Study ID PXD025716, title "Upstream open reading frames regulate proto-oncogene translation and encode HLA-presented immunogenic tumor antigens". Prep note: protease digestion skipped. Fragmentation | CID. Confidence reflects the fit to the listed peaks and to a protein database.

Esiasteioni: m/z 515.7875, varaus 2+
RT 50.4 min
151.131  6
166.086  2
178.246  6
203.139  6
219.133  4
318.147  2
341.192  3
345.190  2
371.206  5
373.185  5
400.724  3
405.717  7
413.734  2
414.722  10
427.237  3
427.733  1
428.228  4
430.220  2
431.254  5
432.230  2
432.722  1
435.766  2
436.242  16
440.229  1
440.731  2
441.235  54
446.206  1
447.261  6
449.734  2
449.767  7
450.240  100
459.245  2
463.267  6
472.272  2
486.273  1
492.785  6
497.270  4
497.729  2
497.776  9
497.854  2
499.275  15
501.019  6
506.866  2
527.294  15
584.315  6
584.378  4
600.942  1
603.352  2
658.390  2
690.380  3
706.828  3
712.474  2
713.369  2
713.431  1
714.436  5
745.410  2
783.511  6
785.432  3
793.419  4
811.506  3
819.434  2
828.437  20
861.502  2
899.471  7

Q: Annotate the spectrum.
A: 203.139 is y2 +AL, 447.261 is y4 +PF, 603.352 is y6 +VG, 690.380 is y7 +S, 472.272 is y9^2 +PR, 341.192 is b3 +SPR, 428.228 is b4 +S, 527.294 is b5 +V, 584.315 is b6 +G, 828.437 is b8 +PF, 414.722 is b8^2, 899.471 is b9 +A, 450.240 is b9^2, 463.267 is y9-H2O^2, 405.717 is b8-H2O^2, 441.235 is b9-H2O^2, 373.185 is internal GPFA

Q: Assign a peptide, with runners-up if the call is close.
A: SPRSVGPFAL
ID confidence: 99%
Other possibilities: none in contention
Apparently also in the isolation window: VM(+15.99)APRTLLL, charge 2, m/z 515.31; its peaks: 318.147 is b3, 712.474 is y6, 783.511 is y7, 785.432 is b7